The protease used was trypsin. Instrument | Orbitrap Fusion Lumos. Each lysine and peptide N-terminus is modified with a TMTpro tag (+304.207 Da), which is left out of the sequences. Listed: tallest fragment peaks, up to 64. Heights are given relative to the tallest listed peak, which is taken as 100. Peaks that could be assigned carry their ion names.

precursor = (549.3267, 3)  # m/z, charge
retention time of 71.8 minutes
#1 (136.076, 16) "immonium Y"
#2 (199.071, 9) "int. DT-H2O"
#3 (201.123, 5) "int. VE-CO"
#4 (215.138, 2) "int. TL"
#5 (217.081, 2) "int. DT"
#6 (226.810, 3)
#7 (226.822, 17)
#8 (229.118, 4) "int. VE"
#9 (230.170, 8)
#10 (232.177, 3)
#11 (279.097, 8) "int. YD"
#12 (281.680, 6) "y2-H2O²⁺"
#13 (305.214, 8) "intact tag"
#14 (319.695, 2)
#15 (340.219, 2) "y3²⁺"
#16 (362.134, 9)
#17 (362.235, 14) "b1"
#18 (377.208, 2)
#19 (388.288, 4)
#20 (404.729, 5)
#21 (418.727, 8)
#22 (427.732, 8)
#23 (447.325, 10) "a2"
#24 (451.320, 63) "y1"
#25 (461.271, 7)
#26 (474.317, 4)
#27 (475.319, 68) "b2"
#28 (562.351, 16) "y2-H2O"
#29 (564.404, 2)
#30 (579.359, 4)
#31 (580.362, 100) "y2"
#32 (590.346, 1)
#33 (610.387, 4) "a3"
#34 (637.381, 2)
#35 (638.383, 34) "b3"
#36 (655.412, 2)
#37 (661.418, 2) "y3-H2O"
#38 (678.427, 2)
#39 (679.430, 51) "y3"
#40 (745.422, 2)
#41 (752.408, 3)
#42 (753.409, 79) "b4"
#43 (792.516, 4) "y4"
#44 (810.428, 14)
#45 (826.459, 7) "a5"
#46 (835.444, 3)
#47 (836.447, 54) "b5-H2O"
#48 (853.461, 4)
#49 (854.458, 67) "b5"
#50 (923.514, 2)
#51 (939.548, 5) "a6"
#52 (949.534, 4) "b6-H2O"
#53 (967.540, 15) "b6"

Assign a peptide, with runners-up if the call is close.
GIYDTLVEK
Probability: 0.99
Other possibilities: -

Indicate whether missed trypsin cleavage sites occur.
No site was missed.

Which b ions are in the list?
b1, b2, b3, b4, b5 and b6.

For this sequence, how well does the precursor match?
With a calculated m/z of 549.3267, the error comes to -0.1 ppm.